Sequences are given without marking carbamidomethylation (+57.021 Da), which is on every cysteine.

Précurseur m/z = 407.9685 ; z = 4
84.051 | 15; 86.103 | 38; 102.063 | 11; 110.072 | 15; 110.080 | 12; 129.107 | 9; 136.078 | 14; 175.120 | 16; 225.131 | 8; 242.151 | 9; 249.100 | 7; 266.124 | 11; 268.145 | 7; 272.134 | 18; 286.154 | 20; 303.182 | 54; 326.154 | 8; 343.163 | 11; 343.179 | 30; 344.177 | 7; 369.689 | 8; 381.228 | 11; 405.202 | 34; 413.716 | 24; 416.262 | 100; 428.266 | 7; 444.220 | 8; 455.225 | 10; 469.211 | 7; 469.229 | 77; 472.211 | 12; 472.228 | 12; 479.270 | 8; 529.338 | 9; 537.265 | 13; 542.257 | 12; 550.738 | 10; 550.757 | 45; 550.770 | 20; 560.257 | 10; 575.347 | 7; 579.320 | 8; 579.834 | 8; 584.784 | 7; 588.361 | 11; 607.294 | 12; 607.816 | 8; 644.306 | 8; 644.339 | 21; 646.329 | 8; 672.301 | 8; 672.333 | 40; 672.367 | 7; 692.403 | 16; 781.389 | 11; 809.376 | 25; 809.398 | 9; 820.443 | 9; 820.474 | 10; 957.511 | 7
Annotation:
  175.120 y1 +R
  303.182 y2 +Q
  416.262 y3 +L
  529.338 y4 +L
  692.403 y5 +Y
  820.474 y6 +Q
  957.511 y7 +H
  479.270 y7²⁺
  579.320 y9²⁺ +SI
  272.134 b2 +RD
  472.211 b4 +AE
  672.333 b6 +SI
  809.398 b7 +H
  405.202 b7²⁺
  469.229 b8²⁺ +Q
  550.757 b9²⁺ +Y
  607.294 b10²⁺ +L
  286.154 y2-NH3
  444.220 a4
  644.339 a6
  242.151 internal LQ
  266.124 internal HQ
  110.072 immonium H
  136.078 immonium Y
Plausible peptides:
  RDAESIHQYLLQR	90%
Mods: none; Formula: C70H113N23O22; Error: +1.1 ppm; Explained intensity: 58%; Cleavages seen: 9 of 12; Precursor neutral mass: 1627.845 Da; Order not shown by the fragments: R1-D2, A3-E4, S5-I6

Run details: Sample: Homo sapiens. Enzyme: trypsin. The peptides were measured on TripleTOF 5600.